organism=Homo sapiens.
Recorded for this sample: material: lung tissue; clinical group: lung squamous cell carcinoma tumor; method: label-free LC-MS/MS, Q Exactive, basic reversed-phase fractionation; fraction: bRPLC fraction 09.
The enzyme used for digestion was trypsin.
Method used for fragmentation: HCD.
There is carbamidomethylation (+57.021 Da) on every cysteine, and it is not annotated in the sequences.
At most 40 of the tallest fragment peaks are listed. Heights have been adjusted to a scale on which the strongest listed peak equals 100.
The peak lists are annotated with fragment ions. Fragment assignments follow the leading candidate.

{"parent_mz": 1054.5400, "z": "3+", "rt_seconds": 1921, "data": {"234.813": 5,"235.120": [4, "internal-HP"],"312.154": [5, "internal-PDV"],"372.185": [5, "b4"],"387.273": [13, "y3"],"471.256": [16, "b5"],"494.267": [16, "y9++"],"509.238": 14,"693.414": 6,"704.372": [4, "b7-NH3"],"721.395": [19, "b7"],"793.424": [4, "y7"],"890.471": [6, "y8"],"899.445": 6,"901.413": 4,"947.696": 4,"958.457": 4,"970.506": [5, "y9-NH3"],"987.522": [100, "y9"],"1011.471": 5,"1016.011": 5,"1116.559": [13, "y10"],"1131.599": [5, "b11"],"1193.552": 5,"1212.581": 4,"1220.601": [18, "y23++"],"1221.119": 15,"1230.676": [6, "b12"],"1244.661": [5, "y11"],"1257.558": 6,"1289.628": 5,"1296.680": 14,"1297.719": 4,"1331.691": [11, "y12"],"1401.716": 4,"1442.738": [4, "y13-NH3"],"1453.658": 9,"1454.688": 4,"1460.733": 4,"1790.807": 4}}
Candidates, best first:
- SLGNVIHPDVVVNGGQDQSKEPPYGADVLR with an M+1 precursor, highly likely, 90%
Modifications: none
Theoretical neutral mass: 3159.5949 Da
Bonds covered: 12 of 29
Protein match: Isoleucine--tRNA ligase, mitochondrial (IARS2, Q9NSE4)